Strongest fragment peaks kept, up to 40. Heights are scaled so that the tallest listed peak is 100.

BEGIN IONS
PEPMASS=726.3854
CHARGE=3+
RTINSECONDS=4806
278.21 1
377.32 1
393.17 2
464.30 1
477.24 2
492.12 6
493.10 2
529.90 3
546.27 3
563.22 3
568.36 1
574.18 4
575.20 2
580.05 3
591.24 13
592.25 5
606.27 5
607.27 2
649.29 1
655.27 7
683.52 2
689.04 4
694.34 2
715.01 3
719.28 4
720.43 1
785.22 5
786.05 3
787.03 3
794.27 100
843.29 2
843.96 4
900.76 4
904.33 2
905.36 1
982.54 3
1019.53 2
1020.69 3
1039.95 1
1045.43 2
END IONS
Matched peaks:
- 477.24: y4
- 606.27: y5 +E
- 719.28: y6 +I
- 1019.53: y9 +DGQ
- 689.04: y10^2+ +K(tmt)
- 794.27: y12^2+ +PL
- 843.96: y13^2+ +V
- 900.76: y14^2+ +N
- 492.12: b4
- 591.24: b5 +V
- 580.05: b8^2+ +PLK(tmt)
- 574.18: b5-NH3
- 563.22: a5
- 493.10: b4 isotope
- 575.20: b5-NH3 isotope
- 592.25: b5 isotope
- 607.27: y5 isotope
- 720.43: y6 isotope
Rank 1: VDYNVPLK(tmt)DGQIESNTR - 99%
Modifications: a TMT 6/10/11-plex tag on K8
Elemental formula: C91[13C]4H154N25[15N]O32
Mass error: +0.8 ppm
Explained intensity: 76%
Bonds covered: 8 of 16
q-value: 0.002
Neutral mass: 2176.134 Da

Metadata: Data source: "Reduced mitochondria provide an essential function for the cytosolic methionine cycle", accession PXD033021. The biological material was derived from Paratrimastix pyriformis. Enzyme: trypsin. How were the spectra acquired? On Orbitrap Fusion, using CID. Fragments were measured at unit resolution, so match them within 0.5 m/z.